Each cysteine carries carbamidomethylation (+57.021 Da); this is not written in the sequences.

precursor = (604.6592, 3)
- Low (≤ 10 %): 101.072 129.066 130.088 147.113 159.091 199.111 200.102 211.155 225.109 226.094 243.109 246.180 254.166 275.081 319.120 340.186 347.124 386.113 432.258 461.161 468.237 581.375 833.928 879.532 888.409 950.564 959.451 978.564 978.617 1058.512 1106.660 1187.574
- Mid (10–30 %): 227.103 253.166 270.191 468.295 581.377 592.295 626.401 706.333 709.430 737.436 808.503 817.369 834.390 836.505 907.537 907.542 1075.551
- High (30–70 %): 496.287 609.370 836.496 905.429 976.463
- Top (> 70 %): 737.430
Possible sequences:
1. LRPEIQVAAQNCWVK 99%
Mods: only the fixed ones; Elemental formula: C80H130N24O22S; Calculated monoisotopic mass: 1810.9512 Da; Explained intensity: 80%; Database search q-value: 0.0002; Measured neutral mass: 1810.956 Da
Marked peaks: immonium Q (101.072), y1-NH3 (130.088), y1 (147.113), immonium W (159.091), AQ internal (200.102), PE internal (227.103), QN internal (243.109), y2 (246.180), b2-NH3 (253.166), b2 (270.191), NC internal (275.081), PEI internal (340.186), y3 (432.258), NCW internal (461.161), a4 (468.295), b4 (496.287), a5 (581.377), y4 (592.295), b5 (609.370), y5 (706.333), a6 (709.430), b6 (737.430), a7 (808.503), y6-NH3 (817.369), y6 (834.390), b7 (836.496), y7-NH3 (888.409), y7 (905.429), b8 (907.537), y8-NH3 (959.451), y8 (976.463), b9 (978.564), y9-NH3 (1058.512)

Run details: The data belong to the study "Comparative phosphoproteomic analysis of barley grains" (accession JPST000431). Proteins were subjected to digestion with trypsin. What were the spectra measured on? TripleTOF 5600.